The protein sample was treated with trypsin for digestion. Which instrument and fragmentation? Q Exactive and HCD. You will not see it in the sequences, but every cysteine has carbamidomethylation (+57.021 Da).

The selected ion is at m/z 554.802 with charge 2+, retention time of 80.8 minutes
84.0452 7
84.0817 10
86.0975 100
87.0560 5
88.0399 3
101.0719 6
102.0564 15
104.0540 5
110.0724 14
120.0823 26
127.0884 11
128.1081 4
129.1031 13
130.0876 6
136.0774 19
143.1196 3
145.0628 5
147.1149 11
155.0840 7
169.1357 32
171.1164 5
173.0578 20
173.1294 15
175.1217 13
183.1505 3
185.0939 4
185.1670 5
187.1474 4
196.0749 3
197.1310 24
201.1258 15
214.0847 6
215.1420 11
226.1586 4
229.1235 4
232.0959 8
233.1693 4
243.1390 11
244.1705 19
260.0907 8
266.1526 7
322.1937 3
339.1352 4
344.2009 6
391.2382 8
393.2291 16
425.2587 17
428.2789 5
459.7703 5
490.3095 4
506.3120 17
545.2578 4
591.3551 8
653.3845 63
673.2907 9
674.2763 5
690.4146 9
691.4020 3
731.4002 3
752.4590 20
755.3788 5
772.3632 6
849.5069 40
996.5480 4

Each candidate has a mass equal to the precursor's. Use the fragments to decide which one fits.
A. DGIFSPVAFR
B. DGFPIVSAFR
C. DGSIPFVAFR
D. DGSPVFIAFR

DGSPVFIAFR, option D.

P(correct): 0.99
Annotated peaks:
y1 +R	175.1217
y2 +F	322.1937
y3 +A	393.2291
y4 +I	506.3120
y5 +F	653.3845
y6 +V	752.4590
y7 +P	849.5069
y7^2	425.2587
b2 +DG	173.0578
b3 +S	260.0907
y8-H2O^2	459.7703
b4-H2O	339.1352
a1	88.0399
a2	145.0628
a3	232.0959
int PV-CO	169.1357
int SP	185.0939
int PV	197.1310
int PVF	344.2009
immonium L/I	86.0975
immonium F	120.0823